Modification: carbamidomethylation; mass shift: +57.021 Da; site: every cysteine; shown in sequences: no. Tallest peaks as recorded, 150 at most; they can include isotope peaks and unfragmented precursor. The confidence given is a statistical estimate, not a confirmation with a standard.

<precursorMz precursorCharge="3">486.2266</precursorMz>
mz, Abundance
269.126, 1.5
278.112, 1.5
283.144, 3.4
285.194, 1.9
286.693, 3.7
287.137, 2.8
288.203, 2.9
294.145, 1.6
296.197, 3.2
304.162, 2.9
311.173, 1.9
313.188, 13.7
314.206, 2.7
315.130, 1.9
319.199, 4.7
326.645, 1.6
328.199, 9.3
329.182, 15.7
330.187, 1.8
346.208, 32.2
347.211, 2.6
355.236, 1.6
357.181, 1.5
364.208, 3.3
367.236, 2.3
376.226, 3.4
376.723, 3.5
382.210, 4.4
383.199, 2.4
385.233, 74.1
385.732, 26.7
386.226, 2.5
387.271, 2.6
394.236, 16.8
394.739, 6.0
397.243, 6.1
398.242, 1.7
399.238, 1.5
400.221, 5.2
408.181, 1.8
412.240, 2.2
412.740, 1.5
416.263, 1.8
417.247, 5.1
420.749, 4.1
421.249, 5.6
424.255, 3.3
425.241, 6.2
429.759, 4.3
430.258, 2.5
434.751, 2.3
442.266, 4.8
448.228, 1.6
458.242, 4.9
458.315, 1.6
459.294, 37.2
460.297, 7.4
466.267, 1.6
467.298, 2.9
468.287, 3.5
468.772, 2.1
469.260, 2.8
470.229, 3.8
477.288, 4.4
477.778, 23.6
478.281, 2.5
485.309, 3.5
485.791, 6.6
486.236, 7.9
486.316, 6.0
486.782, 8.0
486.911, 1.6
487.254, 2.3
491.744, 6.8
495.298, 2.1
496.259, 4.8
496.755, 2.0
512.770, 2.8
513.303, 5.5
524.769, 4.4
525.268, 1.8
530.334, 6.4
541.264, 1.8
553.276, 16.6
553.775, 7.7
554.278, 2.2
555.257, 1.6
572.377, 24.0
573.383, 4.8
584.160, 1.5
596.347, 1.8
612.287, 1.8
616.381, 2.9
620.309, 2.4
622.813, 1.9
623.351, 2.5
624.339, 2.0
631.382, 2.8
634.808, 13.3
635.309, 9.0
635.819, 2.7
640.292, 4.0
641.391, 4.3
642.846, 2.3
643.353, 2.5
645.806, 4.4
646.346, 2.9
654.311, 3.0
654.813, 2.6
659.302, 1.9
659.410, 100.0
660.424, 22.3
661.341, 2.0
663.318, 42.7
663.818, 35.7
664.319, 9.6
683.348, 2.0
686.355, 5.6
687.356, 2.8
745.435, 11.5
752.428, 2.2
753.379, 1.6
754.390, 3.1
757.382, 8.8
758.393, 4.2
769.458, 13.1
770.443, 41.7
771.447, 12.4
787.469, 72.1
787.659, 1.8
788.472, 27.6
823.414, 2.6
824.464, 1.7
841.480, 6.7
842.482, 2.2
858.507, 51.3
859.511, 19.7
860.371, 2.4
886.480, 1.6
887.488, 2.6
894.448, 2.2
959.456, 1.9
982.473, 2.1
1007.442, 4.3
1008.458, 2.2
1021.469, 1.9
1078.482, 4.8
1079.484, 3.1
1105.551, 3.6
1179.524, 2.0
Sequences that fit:
#1 MGYGGPHAGYFATK, 0.90
Modifications: none
Molecular formula: C67H93N17O18S
Error: -1.7 ppm
Explained intensity: 16%
Bond coverage: 10 of 13
Identified fragments: 319.199 = y(3), 466.267 = y(4), 686.355 = y(6), 757.382 = y(7), 894.448 = y(8), 496.259 = y(9)++, 524.769 = y(10)++, 1105.551 = y(11), 553.276 = y(11)++, 634.808 = y(12)++, 663.318 = y(13)++, 654.311 = y(13)-H2O++, 525.268 = y(10)++ iso1, 553.775 = y(11)++ iso1, 554.278 = y(11)++ iso2, 635.309 = y(12)++ iso1, 654.813 = y(13)-H2O++ iso1, 663.818 = y(13)++ iso1, 664.319 = y(13)++ iso2, 687.356 = y(6) iso1

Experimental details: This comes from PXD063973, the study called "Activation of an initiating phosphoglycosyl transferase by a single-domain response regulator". The sample was taken from Myxococcus xanthus DK 1622. Recorded for this sample: strain: DK1622 background; material: cells. The protease used was trypsin. MS/MS on Orbitrap Exploris 480, fragmentation by HCD.